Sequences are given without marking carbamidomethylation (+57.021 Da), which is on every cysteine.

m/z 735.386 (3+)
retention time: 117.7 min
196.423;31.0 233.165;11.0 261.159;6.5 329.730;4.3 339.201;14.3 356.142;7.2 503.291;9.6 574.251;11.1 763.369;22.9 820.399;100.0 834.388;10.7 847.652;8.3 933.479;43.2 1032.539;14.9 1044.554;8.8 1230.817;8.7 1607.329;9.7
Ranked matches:
* FLPEEFAPLQVLGEMTLNR | strong, 90%
PTMs: none
Monoisotopic mass: 2203.1347 Da
Intensity explained: 81%
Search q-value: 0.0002
Protein: Catalase (SMACR_06468, A0A8S8ZN54)
Organism: Sordaria macrospora
Neutral mass: 2203.136 Da
Residues whose order the peaks leave open: F1-L2, P3-F6, P8-L9, G13-M15, T16-R19
Matched peaks: a2 = 233.165 | b2 = 261.159 | PLQ internal = 339.201 | PEE internal = 356.142 | y4 = 503.291 | PEEFA internal = 574.251 | b6 = 763.369 | y7 = 820.399 | b7 = 834.388 | y8 = 933.479 | y9 = 1032.539 | b9 = 1044.554

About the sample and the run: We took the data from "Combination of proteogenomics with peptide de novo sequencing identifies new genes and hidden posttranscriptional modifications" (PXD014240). The sample was prepared from Sordaria macrospora. Sample details: strain: R19027 (wild type); genotype: wild type; genome: PRJNA391581; material: mycelium; time: 7 days; medium: BMM liquid medium; method: trypsin digestion, pH 8. The peptides result from digestion with trypsin.